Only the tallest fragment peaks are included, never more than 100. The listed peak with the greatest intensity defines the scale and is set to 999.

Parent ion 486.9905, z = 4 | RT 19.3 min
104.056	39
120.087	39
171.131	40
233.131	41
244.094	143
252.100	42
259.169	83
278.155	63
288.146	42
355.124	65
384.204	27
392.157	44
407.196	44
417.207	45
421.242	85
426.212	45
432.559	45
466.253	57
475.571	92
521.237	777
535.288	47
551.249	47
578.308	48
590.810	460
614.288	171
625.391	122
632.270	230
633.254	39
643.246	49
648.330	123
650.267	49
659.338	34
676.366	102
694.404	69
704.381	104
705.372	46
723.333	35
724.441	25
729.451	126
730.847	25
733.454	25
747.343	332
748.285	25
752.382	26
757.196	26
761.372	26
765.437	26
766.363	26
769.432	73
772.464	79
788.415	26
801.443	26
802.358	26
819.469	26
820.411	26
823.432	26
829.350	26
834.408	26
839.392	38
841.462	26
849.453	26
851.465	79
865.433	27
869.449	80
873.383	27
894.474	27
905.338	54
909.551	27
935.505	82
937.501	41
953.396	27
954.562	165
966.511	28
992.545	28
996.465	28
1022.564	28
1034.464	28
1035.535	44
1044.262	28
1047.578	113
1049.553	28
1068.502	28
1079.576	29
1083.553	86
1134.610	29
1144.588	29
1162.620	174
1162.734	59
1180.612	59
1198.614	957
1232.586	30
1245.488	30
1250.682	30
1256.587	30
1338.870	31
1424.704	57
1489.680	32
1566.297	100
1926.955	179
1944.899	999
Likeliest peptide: EDLKVHFLTDPENEMK [0.90]
Calculated monoisotopic mass: 1943.9299 Da; Share of listed intensity explained: 45%
Assigned peaks:
- y2 +MK, 278.16
- y3 +E, 407.20
- y4 +N, 521.24
- y5 +E, 650.27
- y6 +P, 747.34
- b7, 869.45
- b9 +LT, 1083.55
- b10 +D, 1198.61
- b11^2 +P, 648.33
- b11^3, 432.56
- b12 +E, 1424.70
- b12^3, 475.57
- b14^2 +NE, 834.41
- y5-H2O, 632.27
- y5-NH3, 633.25
- b6-H2O, 704.38
- b6-NH3, 705.37
- b7-H2O^2, 426.21
- b10-H2O, 1180.61
- b10-H2O^2, 590.81
- b13-NH3^2, 761.37
- a7, 841.46
- int EN, 244.09
- int VHF, 384.20

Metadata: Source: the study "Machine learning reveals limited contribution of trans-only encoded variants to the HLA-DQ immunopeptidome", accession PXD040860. The sample originates from Homo sapiens. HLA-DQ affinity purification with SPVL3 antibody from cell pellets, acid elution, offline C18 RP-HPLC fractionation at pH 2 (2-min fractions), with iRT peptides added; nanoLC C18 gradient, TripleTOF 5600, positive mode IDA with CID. Recorded for this sample: run type: fraction series; strain: IHW09093; material: HLA-homozygous B lymphoblastoid cells; medium: RPMI with 15% fetal bovine serum and sodium pyruvate; extract: HLA-DQ-bound peptides (SPVL3 antibody affinity eluate); fraction: RP-HPLC fraction 21. The peptides were not produced by a protease digestion step. Source instrument: TripleTOF 5600.